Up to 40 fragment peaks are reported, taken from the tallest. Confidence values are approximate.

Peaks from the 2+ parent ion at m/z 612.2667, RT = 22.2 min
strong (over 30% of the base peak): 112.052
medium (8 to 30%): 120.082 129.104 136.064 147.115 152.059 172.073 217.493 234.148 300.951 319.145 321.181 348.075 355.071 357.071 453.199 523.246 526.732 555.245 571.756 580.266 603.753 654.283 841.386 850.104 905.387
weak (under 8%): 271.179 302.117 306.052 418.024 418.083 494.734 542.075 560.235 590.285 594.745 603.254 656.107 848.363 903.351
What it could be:
* NGFGGHAM(+15.99)DSSK (confidence 0.99)
Bond coverage: 8 of 11
Protein's organism: Leuconostoc gelidum
Ion assignments: 120.082 -> imm(F), 129.104 -> y1-H2O, 147.115 -> y1, 172.073 -> b2, 234.148 -> y2, 302.117 -> b3-NH3, 319.145 -> b3, 321.181 -> y3, 453.199 -> y9^2+, 494.734 -> y10-CH4SO^2+, 523.246 -> y11-CH4SO^2+, 526.732 -> y10^2+, 555.245 -> y11^2+, 580.266 -> precursor-CH4SO^2+, 590.285 -> y6-CH4SO, 603.254 -> precursor-H2O^2+, 603.753 -> precursor-NH3^2+, 654.283 -> y6, 841.386 -> y9-CH4SO, 848.363 -> y8, 903.351 -> b9, 905.387 -> y9

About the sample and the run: Recorded for this sample: material: bacterial cells; medium: meat simulation medium; time: exponential growth phase. The protein sample was treated with trypsin for digestion. Fragmentation: HCD; instrument: Q Exactive HF-X.